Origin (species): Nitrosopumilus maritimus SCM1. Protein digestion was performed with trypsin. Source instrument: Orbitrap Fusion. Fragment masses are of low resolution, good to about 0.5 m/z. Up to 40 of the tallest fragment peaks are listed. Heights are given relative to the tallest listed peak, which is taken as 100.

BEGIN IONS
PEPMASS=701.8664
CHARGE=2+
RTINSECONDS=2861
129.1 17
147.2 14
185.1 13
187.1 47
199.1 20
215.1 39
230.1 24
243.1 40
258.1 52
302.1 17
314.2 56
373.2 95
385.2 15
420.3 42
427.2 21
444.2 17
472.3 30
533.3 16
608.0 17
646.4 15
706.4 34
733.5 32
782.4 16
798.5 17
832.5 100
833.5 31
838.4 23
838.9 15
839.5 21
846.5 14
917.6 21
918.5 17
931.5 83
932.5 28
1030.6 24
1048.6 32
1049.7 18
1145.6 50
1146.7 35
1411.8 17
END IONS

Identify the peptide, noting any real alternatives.
AWDVVGELLSEGK [very strong]

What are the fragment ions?
y8 (832.5) | b3 (373.2) | y9 (931.5) | b2 (258.1) | y11 (1145.6) | y4 (420.3) | y11+i (1146.7) | y8+i (833.5) | b4 (472.3) | y9+i (932.5) | y10 (1030.6) | a2 (230.1) | a4 (444.2) | y1-H2O (129.1) | y5 (533.3) | y6 (646.4) | y1 (147.2)

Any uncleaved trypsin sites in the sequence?
No missed sites.

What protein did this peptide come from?
Uncharacterized protein (Nmar_0896, A9A281), residues 53 to 65.

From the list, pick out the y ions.
y1, y4, y5, y6, y8, y9, y10 and y11.